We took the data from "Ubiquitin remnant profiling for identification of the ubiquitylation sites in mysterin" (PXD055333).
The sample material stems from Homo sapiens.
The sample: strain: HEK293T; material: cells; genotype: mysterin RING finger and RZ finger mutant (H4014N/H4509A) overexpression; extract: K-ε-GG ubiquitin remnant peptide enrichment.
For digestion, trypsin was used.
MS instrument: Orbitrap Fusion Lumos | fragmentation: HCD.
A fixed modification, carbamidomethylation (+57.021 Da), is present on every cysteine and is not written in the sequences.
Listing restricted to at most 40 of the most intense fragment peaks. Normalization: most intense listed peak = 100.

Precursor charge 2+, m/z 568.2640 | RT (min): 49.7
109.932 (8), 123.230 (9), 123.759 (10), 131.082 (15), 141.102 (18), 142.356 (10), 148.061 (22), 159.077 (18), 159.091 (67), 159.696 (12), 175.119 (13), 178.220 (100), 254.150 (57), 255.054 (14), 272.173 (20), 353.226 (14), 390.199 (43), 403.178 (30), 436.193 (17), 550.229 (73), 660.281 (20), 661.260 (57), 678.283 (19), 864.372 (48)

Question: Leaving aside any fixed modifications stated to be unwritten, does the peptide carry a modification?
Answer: Reportable modification: yes; a diglycine remnant of ubiquitin on K7.

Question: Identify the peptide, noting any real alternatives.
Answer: GTLWQCK(+114.04)E (confident, 99%)

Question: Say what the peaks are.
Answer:
y1: 148.061
y2: 390.199
y3: 550.229
y4: 678.283
y5: 864.372
b2: 159.077
y4-H2O: 660.281
y4-NH3: 661.260
b3-H2O: 254.150
a2: 131.082
internal CK(+114.04): 403.178
imm W: 159.091

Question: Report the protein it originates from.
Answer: tRNA (guanine(6)-N(2))-methyltransferase THUMP3 (THUMPD3, Q9BV44), residues 500 to 507.

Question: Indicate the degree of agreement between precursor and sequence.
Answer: Calculated m/z: 568.2637; error: +0.6 ppm.

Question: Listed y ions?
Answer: y1, y2, y3, y4 and y5.